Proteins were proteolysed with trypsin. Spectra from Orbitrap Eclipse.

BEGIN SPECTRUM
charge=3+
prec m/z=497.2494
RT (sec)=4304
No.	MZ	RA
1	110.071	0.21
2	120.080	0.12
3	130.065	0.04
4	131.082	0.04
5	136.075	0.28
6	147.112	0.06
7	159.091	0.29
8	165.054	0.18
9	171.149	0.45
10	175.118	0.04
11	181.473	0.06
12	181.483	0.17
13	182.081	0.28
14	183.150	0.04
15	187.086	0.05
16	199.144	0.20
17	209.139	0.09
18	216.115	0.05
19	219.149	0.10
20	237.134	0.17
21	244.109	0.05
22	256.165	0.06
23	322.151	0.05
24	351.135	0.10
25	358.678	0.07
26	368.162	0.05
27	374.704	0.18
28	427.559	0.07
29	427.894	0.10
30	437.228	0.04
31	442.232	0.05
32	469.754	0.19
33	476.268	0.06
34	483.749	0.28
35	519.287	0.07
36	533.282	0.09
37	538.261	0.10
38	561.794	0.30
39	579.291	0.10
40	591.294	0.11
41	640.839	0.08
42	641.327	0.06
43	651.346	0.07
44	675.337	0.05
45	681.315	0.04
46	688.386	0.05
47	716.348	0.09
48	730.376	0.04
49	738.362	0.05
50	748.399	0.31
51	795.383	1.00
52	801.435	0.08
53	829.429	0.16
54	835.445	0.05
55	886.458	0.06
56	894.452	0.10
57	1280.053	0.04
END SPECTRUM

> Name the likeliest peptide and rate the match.
HVNIDHLHVGWY
Certainty: 0.99

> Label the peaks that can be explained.
imm H 110.071, imm Y 136.075, imm W 159.091, y1 182.081, a2 209.139, b2 237.134, b6++ 358.678, y2 368.162, VNID internal 442.232, b8++ 483.749, b9++ 533.282, b10++ 561.794, b5 579.291, b6 716.348, a7 801.435, b7 829.429

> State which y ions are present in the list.
y1 and y2.

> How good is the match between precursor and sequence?
The calculated value is m/z 497.2494, and the resulting error is +0.1 ppm.

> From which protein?
Eukaryotic translation initiation factor 3 subunit H (EIF3H, O15372), residues 109 to 120.

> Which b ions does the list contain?
b2, b5, b6, b7, b8, b9 and b10.